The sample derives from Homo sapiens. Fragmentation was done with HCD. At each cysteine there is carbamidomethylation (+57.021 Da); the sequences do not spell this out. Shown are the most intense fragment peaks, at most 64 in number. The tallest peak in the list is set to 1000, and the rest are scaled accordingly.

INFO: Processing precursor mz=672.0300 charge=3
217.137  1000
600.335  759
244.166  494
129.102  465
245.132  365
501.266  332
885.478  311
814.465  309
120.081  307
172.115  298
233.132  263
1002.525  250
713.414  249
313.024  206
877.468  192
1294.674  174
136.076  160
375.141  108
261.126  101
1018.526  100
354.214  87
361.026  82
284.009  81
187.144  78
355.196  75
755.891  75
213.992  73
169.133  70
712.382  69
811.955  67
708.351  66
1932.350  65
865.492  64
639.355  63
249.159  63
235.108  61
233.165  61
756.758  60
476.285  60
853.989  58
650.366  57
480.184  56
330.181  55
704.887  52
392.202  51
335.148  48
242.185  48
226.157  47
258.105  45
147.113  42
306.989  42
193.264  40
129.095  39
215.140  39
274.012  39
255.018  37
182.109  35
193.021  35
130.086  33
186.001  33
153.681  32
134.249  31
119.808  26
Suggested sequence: MLFSLKYLGM[Oxidation]TLVEQPK
Posterior probability: 0.99
Formula: C93H152N20O25S2 | Monoisotopic mass: 2013.0679 Da | Precursor error: +0.1 ppm | Bonds covered: 10 of 16 | Protein match: Low density lipoprotein receptor adapter protein 1 (LDLRAP1, Q5SW96) | Location: 46-62 | Order taken from the database: M1-L2, S4-K6, Y7-L8, G9-M10, E14-Q15
Peaks accounted for: 120.081 [imm F]; 129.102 [y1-18]; 130.086 [y1-17]; 136.076 [imm Y]; 147.113 [y1]; 187.144 [int TL-28]; 215.140 [int TL]; 217.137 [a2]; 226.157 [y2-18]; 235.108 [int FS]; 242.185 [int LK]; 244.166 [y2]; 245.132 [b2]; 354.214 [y3-18]; 355.196 [y3-17]; 392.202 [b3]; 476.285 [int FSLK]; 501.266 [y4]; 600.335 [y5]; 713.414 [y6]; 811.955 [y14(2+)]; 814.465 [y7]; 885.478 [y15(2+)]; 1018.526 [y9]; 1294.674 [y11]